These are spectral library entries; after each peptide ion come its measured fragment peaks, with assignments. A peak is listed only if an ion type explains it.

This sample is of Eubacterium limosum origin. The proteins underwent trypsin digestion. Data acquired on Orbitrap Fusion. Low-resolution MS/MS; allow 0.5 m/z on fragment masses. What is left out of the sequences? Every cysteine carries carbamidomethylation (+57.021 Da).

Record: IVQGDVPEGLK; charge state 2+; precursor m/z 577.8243
Masse 185.22 Int. 0.084 (a2)
Masse 213.17 Int. 0.079 (b2)
Masse 341.32 Int. 0.110 (b3)
Masse 462.88 Int. 0.407 (y9-H2O^2)
Masse 472.02 Int. 1.000 (y9^2)
Masse 543.38 Int. 0.294 (y5)
Masse 544.26 Int. 0.078 (y5 iso1)
Masse 568.45 Int. 0.498 (p-H2O^2)
Masse 612.39 Int. 0.143 (b6)
Masse 757.44 Int. 0.069 (y7)
Masse 814.51 Int. 0.398 (y8)
Masse 815.45 Int. 0.207 (y8 iso1)
Masse 925.47 Int. 0.087 (y9-NH3)
Masse 942.57 Int. 0.320 (y9)
Masse 943.52 Int. 0.150 (y9 iso1)
Estimated confidence: 99%

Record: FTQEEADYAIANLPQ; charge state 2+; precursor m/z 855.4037
Masse 244.04 Int. 0.156 (y2)
Masse 357.20 Int. 0.075 (y3)
Masse 542.30 Int. 0.483 (y5)
Masse 543.34 Int. 0.051 (y5 iso1)
Masse 635.23 Int. 0.050 (b5)
Masse 655.51 Int. 0.338 (y6)
Masse 656.41 Int. 0.070 (y6 iso1)
Masse 726.30 Int. 0.367 (y7)
Masse 727.28 Int. 0.069 (y7 iso1)
Masse 821.14 Int. 0.149 (b7)
Masse 846.13 Int. 0.129 (p-H2O^2)
Masse 889.43 Int. 0.053 (y8)
Masse 966.31 Int. 0.073 (b8-H2O)
Masse 984.29 Int. 0.272 (b8)
Masse 985.29 Int. 0.103 (b8 iso1)
Masse 1037.24 Int. 0.059 (b9-H2O)
Masse 1055.35 Int. 0.354 (b9)
Masse 1056.34 Int. 0.105 (b9 iso1)
Masse 1075.50 Int. 0.095 (y10)
Masse 1150.48 Int. 0.069 (b10-H2O)
Masse 1168.46 Int. 1.000 (b10)
Masse 1169.52 Int. 0.377 (b10 iso1)
Masse 1239.50 Int. 0.126 (b11)
Masse 1240.54 Int. 0.107 (b11 iso1)
Masse 1353.59 Int. 0.138 (b12)
Masse 1448.74 Int. 0.060 (b13-H2O)
Masse 1466.64 Int. 0.565 (b13)
Masse 1467.69 Int. 0.424 (b13 iso1)
Estimated confidence: 99%

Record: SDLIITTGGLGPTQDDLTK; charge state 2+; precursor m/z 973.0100
Masse 429.34 Int. 0.196 (b4)
Masse 542.26 Int. 0.166 (b5)
Masse 591.32 Int. 0.186 (y5)
Masse 726.55 Int. 0.186 (b7-H2O)
Masse 858.52 Int. 0.286 (b9)
Masse 872.15 Int. 0.181 (y17^2)
Masse 917.51 Int. 1.000 (y8)
Masse 918.46 Int. 0.267 (y8 iso1)
Masse 953.41 Int. 0.373 (b10-H2O)
Masse 963.98 Int. 0.240 (p-H2O^2)
Masse 1010.41 Int. 0.251 (b11-H2O)
Masse 1028.41 Int. 0.397 (b11)
Masse 1144.50 Int. 0.559 (y11)
Masse 1145.55 Int. 0.238 (y11 iso1)
Masse 1201.59 Int. 0.515 (y12)
Masse 1202.58 Int. 0.395 (y12 iso1)
Masse 1302.61 Int. 0.279 (y13)
Masse 1403.72 Int. 0.551 (y14)
Masse 1404.64 Int. 0.202 (y14 iso1)
Estimated confidence: 99%

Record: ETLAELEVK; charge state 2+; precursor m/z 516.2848
Masse 246.23 Int. 0.071 (y2)
Masse 326.25 Int. 0.233 (b3-H2O)
Masse 375.37 Int. 0.297 (y3)
Masse 397.26 Int. 0.531 (b4-H2O)
Masse 398.23 Int. 0.071 (b4-H2O iso1)
Masse 488.28 Int. 0.654 (y4)
Masse 507.16 Int. 1.000 (p-H2O^2)
Masse 526.33 Int. 0.315 (b5-H2O)
Masse 617.44 Int. 0.705 (y5)
Masse 618.55 Int. 0.137 (y5 iso1)
Masse 639.25 Int. 0.220 (b6-H2O)
Masse 640.26 Int. 0.070 (b6-H2O iso1)
Masse 688.37 Int. 0.311 (y6)
Masse 689.43 Int. 0.163 (y6 iso1)
Masse 768.36 Int. 0.093 (b7-H2O)
Masse 801.52 Int. 0.147 (y7)
Masse 867.43 Int. 0.185 (b8-H2O)
Masse 868.58 Int. 0.081 (b8-H2O iso1)
Estimated confidence: 99%